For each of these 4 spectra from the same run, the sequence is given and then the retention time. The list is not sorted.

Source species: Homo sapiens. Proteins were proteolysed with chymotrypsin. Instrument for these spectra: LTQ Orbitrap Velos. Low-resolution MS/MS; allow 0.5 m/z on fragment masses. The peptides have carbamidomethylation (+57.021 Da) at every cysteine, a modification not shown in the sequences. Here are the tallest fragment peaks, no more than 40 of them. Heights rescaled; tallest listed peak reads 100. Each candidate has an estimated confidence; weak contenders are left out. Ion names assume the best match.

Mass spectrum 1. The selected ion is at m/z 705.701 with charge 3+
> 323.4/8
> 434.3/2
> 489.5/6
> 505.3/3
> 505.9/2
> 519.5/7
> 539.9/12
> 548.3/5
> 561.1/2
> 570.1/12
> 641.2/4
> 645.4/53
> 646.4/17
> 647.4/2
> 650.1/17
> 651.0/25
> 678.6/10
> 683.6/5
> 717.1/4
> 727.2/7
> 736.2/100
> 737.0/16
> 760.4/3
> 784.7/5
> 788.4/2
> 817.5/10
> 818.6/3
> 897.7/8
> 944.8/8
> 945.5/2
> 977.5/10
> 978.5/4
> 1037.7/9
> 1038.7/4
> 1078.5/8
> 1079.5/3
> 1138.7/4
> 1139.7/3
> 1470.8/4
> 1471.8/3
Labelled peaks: y4 at 548.3; y5 +P at 645.4; y5++ at 323.4; y6 +D at 760.4; y7 +G at 817.5; y8 +C at 977.5; y8++ at 489.5; y9 +T at 1078.5; y9++ at 539.9; y13++ at 717.1; y17++ at 944.8; b6 at 683.6; b10 at 1037.7; b10++ at 519.5; b11 +T at 1138.7; b11++ at 570.1; b12++ +C at 650.1; b13++ +G at 678.6; b14 +D at 1470.8; b14++ at 736.2; b15++ +P at 784.7; b17++ +PE at 897.7; b18+++ +R at 651.0; b11-H2O++ at 561.1; y5 isotope at 646.4; y7 isotope at 818.6; y8 isotope at 978.5; b10 isotope at 1038.7; y9 isotope at 1079.5; b11 isotope at 1139.7; b14 isotope at 1471.8
Sequence: VKVKVEPSGITCGDPPERF [99%]
Recorded at 26.1 min

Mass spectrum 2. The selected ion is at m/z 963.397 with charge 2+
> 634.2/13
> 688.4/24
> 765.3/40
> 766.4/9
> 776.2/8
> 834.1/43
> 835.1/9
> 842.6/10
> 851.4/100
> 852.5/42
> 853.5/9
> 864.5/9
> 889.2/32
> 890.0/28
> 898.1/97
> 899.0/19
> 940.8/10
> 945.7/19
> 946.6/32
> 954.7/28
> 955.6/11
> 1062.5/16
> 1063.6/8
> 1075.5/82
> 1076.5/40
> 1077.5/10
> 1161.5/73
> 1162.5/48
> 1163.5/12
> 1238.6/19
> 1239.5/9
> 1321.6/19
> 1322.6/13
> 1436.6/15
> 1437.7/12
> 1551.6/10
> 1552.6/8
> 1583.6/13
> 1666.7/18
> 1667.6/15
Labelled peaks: y6 at 765.3; y7 +V at 864.5; y9 +PN at 1075.5; y10 +Y at 1238.6; y13 +QGC at 1583.6; b5 at 688.4; b6 +Y at 851.4; b8 +PN at 1062.5; b9 +V at 1161.5; b10 +C at 1321.6; b11 +D at 1436.6; b12 +D at 1551.6; b12++ at 776.2; b13 +D at 1666.7; b13++ at 834.1; b14++ +Q at 898.1; parent-H2O++ at 954.7; y6 isotope at 766.4; b6 isotope at 852.5; b8 isotope at 1063.6; y9 isotope at 1076.5; b9 isotope at 1162.5; y10 isotope at 1239.5; b10 isotope at 1322.6; b11 isotope at 1437.7; b12 isotope at 1552.6; b13 isotope at 1667.6
Sequence: WRQGCYPNVCDDDQL [99%]
Recorded at 18.6 min

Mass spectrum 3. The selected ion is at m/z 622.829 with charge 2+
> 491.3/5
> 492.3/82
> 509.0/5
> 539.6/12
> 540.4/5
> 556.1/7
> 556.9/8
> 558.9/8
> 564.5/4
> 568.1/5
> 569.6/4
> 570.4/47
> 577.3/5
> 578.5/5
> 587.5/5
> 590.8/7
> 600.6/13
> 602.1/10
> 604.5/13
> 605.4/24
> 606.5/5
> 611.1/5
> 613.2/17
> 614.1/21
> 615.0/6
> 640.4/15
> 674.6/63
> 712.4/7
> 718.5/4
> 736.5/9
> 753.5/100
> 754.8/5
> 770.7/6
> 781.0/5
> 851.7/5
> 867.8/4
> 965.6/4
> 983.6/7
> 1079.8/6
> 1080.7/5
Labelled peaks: y4 at 492.3; y5 +L at 605.4; y6 +L at 718.5; b6 at 640.4; b7 +L at 753.5; b9 +PD at 965.6; b10 +N at 1079.8; b7-NH3 at 736.5; parent-H2O++ at 614.1; y5 isotope at 606.5; b10 isotope at 1080.7
Sequence: LLDGQLLPDNF [99%]
Recorded at 33.3 min

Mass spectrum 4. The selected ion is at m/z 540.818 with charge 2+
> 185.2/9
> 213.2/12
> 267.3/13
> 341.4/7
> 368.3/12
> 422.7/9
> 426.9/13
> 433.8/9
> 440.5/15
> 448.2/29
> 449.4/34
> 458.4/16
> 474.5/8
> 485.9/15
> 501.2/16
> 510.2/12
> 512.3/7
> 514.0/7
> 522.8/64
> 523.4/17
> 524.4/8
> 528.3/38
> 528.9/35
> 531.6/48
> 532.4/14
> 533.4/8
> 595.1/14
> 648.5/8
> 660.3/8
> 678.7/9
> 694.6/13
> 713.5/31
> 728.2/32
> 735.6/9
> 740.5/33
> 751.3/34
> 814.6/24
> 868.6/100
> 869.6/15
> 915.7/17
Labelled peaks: y2 +TF at 267.3; y3 +T at 368.3; y7 at 740.5; y8 +K at 868.6; b2 +LV at 213.2; b3 +K at 341.4; b7 at 713.5; b8 +T at 814.6; b9 +T at 915.7; b9++ at 458.4; a2 at 185.2; parent-H2O++ at 531.6; y8 isotope at 869.6
Sequence: LVKTGTITTF [99%]
Recorded at 17.8 min